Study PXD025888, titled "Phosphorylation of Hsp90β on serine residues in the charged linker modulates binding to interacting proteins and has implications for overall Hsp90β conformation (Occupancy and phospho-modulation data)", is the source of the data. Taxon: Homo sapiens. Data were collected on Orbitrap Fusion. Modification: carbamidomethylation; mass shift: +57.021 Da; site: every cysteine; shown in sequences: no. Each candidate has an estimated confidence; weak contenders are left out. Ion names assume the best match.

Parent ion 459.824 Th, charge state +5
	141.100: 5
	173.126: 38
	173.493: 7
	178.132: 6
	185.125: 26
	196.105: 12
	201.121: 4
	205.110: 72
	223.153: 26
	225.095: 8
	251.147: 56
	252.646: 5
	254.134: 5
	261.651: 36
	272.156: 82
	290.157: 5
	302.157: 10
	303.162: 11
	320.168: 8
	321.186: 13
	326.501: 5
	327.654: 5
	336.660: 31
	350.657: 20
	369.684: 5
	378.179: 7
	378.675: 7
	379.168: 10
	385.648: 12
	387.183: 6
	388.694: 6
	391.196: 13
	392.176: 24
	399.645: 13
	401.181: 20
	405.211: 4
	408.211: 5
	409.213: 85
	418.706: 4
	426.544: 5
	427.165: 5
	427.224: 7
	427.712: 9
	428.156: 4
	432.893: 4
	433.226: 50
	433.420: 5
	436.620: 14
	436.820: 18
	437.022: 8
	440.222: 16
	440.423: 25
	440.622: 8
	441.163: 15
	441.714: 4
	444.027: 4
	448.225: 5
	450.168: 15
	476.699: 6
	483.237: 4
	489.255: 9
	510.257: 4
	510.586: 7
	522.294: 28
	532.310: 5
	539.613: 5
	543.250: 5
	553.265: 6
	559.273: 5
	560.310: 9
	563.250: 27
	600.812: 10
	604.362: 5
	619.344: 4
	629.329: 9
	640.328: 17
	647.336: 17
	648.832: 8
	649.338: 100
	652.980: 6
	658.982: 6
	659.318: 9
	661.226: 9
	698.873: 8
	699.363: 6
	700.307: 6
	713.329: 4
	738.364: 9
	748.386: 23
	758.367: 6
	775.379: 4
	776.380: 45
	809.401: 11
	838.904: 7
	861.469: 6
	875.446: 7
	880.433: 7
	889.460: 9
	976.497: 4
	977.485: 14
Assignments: 185.125 is y1 +R[Label:13C(6)15N(4)], 272.156 is y2 +S, 409.213 is y3 +H, 205.110 is y3^2, 522.294 is y4 +L, 261.651 is y4^2, 738.364 is y6 +SE, 369.684 is y6^2, 809.401 is y7 +A, 405.211 is y7^2, 880.433 is y8 +A, 977.485 is y9 +P, 489.255 is y9^2, 326.501 is y9^3, 600.812 is y11^2 +GR[Label:13C(6)15N(4)], 649.338 is y12^2 +P, 433.226 is y12^3, 698.873 is y13^2 +V, 875.446 is y16^2 +DHT, 251.147 is b2 +HL, 661.226 is b5 +S[Phospho]QD, 399.645 is b6^2 +H, 450.168 is b7^2 +T, 391.196 is y3-H2O, 196.105 is y3-H2O^2, 252.646 is y4-H2O^2, 640.328 is y12-H2O^2, 320.168 is b3-H3PO4, 448.225 is b4-H3PO4, 563.250 is b5-H3PO4, 700.307 is b6-H3PO4, 350.657 is b6-H3PO4^2, 401.181 is b7-H3PO4^2, 441.163 is b7-H2O^2, 223.153 is a2, 440.222 is precursor-H3PO4^5, 173.126 is int TV-CO, 201.121 is int TV, 225.095 is int HS, 321.186 is int PGR[Label:13C(6)15N(4)], 560.310 is int PGR[Label:13C(6)15N(4)]PAA, 440.423 is precursor-H3PO4^5 13C, 440.622 is precursor-H3PO4^5 13C2, 699.363 is y13^2 13C
Possible sequences:
1. HLS[Phospho]QDHTVPGR[Label:13C(6)15N(4)]PAASELHSR[Label:13C(6)15N(4)]	firm, 99%
PTMs: phosphorylation on S3, a heavy SILAC label on R11 and a heavy SILAC label on R20
Molecular formula: C80[13C]12H148N25[15N]8O33P
Protein match: Histone-lysine N-methyltransferase, H3 lysine-79 specific (DOT1L, Q8TEK3)
Protein's organism: Homo sapiens
Order not shown by the fragments: H1-L2, S3-Q4, G10-R11, S15-E16